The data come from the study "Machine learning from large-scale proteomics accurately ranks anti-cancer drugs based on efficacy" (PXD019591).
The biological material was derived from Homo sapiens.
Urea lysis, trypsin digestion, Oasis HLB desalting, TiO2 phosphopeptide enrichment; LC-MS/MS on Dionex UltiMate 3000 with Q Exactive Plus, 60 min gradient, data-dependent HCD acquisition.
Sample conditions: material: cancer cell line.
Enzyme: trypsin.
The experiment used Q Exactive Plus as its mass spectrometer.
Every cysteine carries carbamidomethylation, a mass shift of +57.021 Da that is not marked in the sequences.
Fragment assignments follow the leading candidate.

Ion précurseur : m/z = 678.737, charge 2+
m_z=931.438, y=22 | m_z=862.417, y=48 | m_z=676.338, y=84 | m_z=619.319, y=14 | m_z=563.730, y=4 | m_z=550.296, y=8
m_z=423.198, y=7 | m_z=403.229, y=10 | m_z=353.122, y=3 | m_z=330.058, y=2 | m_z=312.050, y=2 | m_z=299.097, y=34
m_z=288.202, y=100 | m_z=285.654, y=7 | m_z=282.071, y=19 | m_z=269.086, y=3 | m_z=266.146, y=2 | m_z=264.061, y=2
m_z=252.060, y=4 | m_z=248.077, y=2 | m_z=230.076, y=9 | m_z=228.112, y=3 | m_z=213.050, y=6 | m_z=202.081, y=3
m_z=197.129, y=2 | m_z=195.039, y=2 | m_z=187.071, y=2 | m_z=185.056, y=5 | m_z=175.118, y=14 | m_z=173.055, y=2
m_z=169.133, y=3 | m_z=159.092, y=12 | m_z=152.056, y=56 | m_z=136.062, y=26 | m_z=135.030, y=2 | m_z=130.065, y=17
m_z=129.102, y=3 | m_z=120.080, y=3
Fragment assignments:
175.118: y1 +R
288.202: y2 +L
403.229: y3 +D
550.296: y4 +F
230.076: b2 +ND
619.319: y5-H3PO4
676.338: y6-H3PO4
862.417: y7-H3PO4
213.050: b2-NH3
299.097: b3-H3PO4
202.081: a2
120.080: imm. F
159.092: imm. W
Top candidate: NDS(+79.97)WGS(+79.97)FDLR
How sure: 99%
Calculated mass: 1355.4585 Da
Intensity explained: 63%
Bond coverage: 5 of 9
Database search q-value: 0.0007
Source protein: FMR1-interacting protein NUFIP2 (NUFIP2, Q7Z417)
Protein positions: 650-659
Observed mass: 1355.459 Da
Order taken from the database: N1-D2, S3-S6